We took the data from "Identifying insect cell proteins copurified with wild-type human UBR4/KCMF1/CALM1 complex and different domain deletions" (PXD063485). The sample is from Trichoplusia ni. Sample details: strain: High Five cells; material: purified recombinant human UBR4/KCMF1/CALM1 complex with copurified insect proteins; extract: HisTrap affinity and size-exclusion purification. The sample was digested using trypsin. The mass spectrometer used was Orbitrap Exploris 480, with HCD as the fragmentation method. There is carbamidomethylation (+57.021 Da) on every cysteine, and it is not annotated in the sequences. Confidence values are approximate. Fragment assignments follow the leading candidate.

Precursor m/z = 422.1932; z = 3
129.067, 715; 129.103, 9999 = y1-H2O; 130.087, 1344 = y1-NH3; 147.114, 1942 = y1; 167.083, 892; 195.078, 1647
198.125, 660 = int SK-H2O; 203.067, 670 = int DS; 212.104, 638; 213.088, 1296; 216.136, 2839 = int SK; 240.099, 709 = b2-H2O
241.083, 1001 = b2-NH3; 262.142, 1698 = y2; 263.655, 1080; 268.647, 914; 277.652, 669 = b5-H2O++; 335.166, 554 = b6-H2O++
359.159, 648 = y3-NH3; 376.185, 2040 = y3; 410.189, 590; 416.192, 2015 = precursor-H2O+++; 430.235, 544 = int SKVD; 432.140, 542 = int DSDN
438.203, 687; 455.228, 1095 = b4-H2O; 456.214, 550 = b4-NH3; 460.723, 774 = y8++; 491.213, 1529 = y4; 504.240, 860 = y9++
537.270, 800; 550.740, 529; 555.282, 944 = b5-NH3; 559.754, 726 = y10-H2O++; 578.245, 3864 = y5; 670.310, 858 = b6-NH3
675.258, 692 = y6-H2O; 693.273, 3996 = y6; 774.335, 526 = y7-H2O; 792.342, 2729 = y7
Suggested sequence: QESKVDSDNDK
How sure: confident, 99%
Mods: none
Monoisotopic mass: 1263.5579 Da
Precursor mass error: -0.1 ppm
Share of listed intensity explained: 83%
Taxon: Trichoplusia ni
Precursor neutral mass: 1263.558 Da
Order not fixed by the main ion series: Q1-E2